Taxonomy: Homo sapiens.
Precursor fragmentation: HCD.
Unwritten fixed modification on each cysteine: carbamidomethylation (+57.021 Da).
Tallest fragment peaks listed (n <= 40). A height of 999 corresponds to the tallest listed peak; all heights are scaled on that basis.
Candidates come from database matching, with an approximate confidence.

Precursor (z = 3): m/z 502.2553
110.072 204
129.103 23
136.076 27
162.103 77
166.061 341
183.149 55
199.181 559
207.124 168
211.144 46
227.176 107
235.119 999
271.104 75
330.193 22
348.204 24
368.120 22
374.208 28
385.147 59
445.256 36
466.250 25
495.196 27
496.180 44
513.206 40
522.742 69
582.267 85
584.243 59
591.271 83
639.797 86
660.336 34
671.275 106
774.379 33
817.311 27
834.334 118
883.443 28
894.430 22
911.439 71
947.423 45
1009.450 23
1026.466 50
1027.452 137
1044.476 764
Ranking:
- IIPHPLYSAQNHD | secure
PTMs: none; Formula: C68H101N19O20; Precursor error: -2.0 ppm; Bond coverage: 10 of 12; Residues whose order the peaks leave open: H12-D13
Identified fragments:
110.072 204 imm. H
129.103 23 n/a
136.076 27 imm. Y
162.103 77 n/a
166.061 341 n/a
183.149 55 internal IP-CO
199.181 559 a2
207.124 168 internal PH-CO
211.144 46 internal IP
227.176 107 b2
235.119 999 internal PH
271.104 75 y2
330.193 22 n/a
348.204 24 internal IPH
368.120 22 y3-NH3
374.208 28 internal PLY
385.147 59 y3
445.256 36 internal IPHP
466.250 25 n/a
495.196 27 y4-H2O
496.180 44 y4-NH3
513.206 40 y4
522.742 69 y9++
582.267 85 y10-H2O++
584.243 59 y5
591.271 83 y10++
639.797 86 y11++
660.336 34 internal PLYSAQ
671.275 106 y6
774.379 33 n/a
817.311 27 y7-NH3
834.334 118 y7
883.443 28 n/a
894.430 22 n/a
911.439 71 n/a
947.423 45 y8
1009.450 23 n/a
1026.466 50 y9-H2O
1027.452 137 y9-NH3
1044.476 764 y9